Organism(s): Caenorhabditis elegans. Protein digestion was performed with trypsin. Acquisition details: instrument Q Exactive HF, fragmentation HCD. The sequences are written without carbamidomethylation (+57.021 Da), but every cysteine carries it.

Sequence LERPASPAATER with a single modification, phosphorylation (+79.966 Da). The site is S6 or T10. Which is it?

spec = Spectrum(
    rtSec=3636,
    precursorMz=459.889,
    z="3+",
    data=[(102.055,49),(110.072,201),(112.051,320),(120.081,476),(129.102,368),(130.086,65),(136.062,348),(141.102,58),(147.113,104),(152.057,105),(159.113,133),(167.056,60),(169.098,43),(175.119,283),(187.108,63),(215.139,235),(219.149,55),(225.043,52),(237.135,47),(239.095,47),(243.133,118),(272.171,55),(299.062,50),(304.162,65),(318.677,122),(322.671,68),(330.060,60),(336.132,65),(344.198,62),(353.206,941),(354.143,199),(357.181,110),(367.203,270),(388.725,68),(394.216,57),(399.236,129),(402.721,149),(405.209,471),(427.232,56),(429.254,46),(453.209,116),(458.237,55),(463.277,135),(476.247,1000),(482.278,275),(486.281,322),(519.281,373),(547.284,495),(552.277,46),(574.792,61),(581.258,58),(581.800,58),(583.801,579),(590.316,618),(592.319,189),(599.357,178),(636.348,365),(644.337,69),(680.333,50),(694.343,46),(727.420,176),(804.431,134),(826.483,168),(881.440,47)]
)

It is on S6, making the peptide LERPAS[Phospho]PAATER. y3 at 405.209, y4 at 476.247 and y5 at 547.284 can be matched with the modification on S6, but not with it on T10.

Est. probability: 99%
Assigned peaks:
immonium E: 102.055
PA-CO internal: 141.102
PA internal: 169.098
y1: 175.119
a2: 215.139
b2: 243.133
y2: 304.162
b6-H3PO4^2: 318.677
y6^2: 322.671
y7-H3PO4^2: 357.181
b7-H3PO4^2: 367.203
b3: 399.236
b8-H3PO4^2: 402.721
y3: 405.209
prec-H3PO4^3: 427.232
y4-H2O: 458.237
y4: 476.247
y10-H3PO4^2: 519.281
y5: 547.284
y11-H3PO4^2: 583.801
b6-H3PO4: 636.348
y6: 644.337
b8-H3PO4: 804.431
y9-H3PO4: 881.440